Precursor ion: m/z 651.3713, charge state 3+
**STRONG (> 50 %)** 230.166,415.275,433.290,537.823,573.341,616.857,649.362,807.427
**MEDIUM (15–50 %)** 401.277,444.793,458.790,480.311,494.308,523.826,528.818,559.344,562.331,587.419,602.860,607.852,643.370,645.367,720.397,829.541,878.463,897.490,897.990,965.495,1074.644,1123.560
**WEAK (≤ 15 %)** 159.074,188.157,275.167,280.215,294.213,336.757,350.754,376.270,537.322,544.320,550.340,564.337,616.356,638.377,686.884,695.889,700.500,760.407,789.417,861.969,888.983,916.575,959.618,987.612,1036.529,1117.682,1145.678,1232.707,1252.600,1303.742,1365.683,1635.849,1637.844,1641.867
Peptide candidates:
#1 [TMT6plex]-K[TMT6plex]LESASASASEGK[TMT6plex], confident
Monoisotopic mass: 1951.1195 Da | Mass error: -14.0 ppm | Share of listed intensity explained: 77% | From protein: Caskin-1 (Caskin1, Q6P9K8) | Location: 464-476 | Taxon: Mus musculus | Precursor neutral mass: 1951.092 Da | Order not fixed by the main ion series: none
Fragment annotation: y1 = 376.27, y2 = 433.29, y3 = 562.33, y4 = 649.36, y5 = 720.40, y6 = 807.43, y7 = 878.46, y8 = 965.50, y9 = 1036.53, y10 = 1123.56, y11 = 1252.60, y12 = 1365.68, b1 = 587.42, b1 2+ = 294.21, b2 = 700.50, b2 2+ = 350.75, b3 = 829.54, b3 2+ = 415.28, b4 = 916.58, b4 2+ = 458.79, b5 = 987.61, b5 2+ = 494.31, b6 = 1074.64, b6 2+ = 537.82, b7 = 1145.68, b7 2+ = 573.34, b8 = 1232.71, b8 2+ = 616.86, b9 = 1303.74, b10 2+ = 695.89, b11 2+ = 760.41, y3-H2O = 544.32, y6-H2O = 789.42, b6-H2O 2+ = 528.82, b7-H2O 2+ = 564.34, b8-H2O 2+ = 607.85, b9-H2O 2+ = 643.37, b10-H2O 2+ = 686.88, a5 = 959.62, a7 = 1117.68, precursor-H2O 3+ = 645.37, internal SA = 159.07, intact tag = 230.17

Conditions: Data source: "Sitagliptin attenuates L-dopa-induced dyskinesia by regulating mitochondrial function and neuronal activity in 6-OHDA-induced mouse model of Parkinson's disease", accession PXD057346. Sample origin: Mus musculus. The study tests whether sitagliptin, an antidiabetic drug, reduces L-dopa-induced dyskinesia in a mouse model of Parkinson's disease made by unilateral 6-OHDA lesion. Lesioned mice received L-dopa with vehicle or with sitagliptin for 11 days, and striatal proteomes were compared by TMT 11-plex labelling with high-pH fractionation. Recorded for this sample: run type: fraction series; material: striatum; mixed conditions: vehicle + L-dopa and sitagliptin + L-dopa; fraction: fraction 01. The sample was digested using trypsin. MS/MS on Orbitrap Exploris 240, fragmentation by HCD.